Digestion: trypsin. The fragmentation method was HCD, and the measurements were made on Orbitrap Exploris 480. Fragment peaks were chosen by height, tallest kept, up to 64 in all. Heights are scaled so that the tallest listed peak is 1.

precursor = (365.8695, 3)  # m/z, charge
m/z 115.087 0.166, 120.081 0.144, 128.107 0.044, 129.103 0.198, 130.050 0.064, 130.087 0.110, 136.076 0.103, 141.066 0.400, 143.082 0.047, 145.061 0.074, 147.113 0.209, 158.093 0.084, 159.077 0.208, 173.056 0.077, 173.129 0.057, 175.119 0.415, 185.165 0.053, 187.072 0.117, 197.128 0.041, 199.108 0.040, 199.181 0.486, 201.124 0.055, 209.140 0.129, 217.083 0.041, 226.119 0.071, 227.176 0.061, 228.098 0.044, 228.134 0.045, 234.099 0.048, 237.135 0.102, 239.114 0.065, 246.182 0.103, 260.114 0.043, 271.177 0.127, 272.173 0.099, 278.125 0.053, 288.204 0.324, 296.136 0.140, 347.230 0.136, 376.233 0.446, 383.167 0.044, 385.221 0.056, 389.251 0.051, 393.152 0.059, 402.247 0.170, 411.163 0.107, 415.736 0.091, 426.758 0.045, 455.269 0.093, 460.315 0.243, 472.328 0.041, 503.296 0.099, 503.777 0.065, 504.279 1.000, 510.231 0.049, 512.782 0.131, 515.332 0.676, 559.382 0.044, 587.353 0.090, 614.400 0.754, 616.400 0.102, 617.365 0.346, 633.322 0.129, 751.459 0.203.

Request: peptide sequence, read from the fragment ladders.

Precursor neutral mass is 1094.587 Da (m/z 365.8695, charge state 3+).

Here is the y series, read from the C-terminus and starting from water plus a proton (19.018):
y1 175.119: +156.101 = R
y2 288.204: +113.085 = L/I
y3 402.247: +114.043 = N
y4 515.332: +113.085 = L/I
y5 614.400: +99.068 = V
y6 751.459: +137.059 = H
From the end of the y ladder to the whole peptide (MH+): 344.13 = a stretch that the mass alone does not identify

Together the steps give [344.13 Da]HVLNLR, with each open stretch written as its mass. L is written for L/I.

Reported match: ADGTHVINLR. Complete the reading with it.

344.13: ADGT, 344.133 by calculation
Calculated mass 1094.583 Da; observed 1094.587 Da.

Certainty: 99%
Ions assigned:
mz,ion
614.400,y5
515.332,y4
376.233,y6(2+)
175.119,y1
288.204,y2
159.077,a2
751.459,y6
402.247,y3
296.136,GTH internal
512.782,y9(2+)
271.177,y2-17
187.072,b2
411.163,DGTH internal
455.269,y8(2+)
158.093,y1-17
503.777,y9-18(2+)
385.221,y3-17
278.125,GTH-18 internal
426.758,y7(2+)